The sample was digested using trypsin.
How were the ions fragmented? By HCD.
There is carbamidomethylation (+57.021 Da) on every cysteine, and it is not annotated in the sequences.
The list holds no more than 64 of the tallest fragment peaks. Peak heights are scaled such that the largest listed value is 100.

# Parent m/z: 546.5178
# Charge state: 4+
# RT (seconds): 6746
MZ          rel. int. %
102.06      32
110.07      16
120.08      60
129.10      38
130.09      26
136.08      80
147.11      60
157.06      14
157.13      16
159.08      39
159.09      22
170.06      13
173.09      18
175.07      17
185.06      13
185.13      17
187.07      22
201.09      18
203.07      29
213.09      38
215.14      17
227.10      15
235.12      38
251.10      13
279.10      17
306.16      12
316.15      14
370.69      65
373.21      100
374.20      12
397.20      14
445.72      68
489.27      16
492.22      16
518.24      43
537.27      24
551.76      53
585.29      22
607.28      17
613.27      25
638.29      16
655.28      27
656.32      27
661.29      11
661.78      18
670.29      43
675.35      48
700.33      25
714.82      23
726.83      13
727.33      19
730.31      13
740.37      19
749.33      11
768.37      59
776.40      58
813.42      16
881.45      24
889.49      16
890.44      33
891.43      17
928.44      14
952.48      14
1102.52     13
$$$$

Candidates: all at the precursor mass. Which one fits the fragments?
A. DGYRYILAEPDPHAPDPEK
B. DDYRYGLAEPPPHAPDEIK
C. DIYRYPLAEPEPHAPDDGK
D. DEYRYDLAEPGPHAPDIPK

Answer: A, DGYRYILAEPDPHAPDPEK.

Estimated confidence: very strong, 99%
Fragment ions: 373.21 y3 | 136.08 Y immonium | 445.72 y8++ | 147.11 y1 | 768.37 b6 | 551.76 y10++ | 518.24 internal-PDPHA | 129.10 y1-H2O | 890.44 y8 | 102.06 E immonium | 655.28 b5 | 656.32 y6 | 130.09 y1-NH3 | 881.45 b7 | 585.29 y5 | 740.37 a6 | 607.28 y11-H2O++ | 110.07 H immonium | 492.22 b4 | 952.48 b8 | 397.20 y7++ | 1102.52 y10 | 306.16 internal-PHA